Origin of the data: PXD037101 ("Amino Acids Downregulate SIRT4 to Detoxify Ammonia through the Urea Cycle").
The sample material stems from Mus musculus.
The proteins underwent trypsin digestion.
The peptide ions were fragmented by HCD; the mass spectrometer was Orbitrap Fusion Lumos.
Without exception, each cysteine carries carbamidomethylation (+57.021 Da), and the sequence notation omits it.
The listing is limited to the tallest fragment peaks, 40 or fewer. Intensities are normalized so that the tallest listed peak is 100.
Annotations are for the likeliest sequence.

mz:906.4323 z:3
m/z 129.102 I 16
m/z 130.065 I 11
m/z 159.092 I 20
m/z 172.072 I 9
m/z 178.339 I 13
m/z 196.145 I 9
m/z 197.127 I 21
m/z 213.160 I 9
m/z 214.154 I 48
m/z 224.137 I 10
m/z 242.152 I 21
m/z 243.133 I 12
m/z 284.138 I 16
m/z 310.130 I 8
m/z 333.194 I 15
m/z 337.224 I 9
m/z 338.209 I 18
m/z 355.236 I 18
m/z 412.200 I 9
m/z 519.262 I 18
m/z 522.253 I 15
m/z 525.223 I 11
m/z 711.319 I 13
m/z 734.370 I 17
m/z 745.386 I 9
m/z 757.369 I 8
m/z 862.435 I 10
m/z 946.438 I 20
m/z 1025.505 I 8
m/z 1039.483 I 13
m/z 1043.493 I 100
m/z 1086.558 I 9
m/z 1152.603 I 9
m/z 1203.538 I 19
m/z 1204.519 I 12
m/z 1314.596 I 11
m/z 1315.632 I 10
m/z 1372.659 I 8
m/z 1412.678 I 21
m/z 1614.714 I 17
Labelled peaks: 1043.493 = y8 | 214.154 = a2 | 242.152 = b2 | 946.438 = y7 | 159.092 = Imm-W | 1203.538 = y9 | 355.236 = b3 | 338.209 = b3-NH3 | 519.262 = y3 | 734.370 = y5 | 1614.714 = y12 | 129.102 = y1-H2O | 284.138 = internal-PW | 522.253 = y8²⁺ | 333.194 = y2 | 224.137 = b2-H2O | 1086.558 = b9-NH3 | 337.224 = b3-H2O | 412.200 = internal-PWQ
ID: QLLEQFDKTPWQCPPDSQWWK
Chance of being right: 90%
PTMs: only the fixed ones
Calculated mass: 2716.2744 Da
Backbone bonds with an ion: 9 of 20
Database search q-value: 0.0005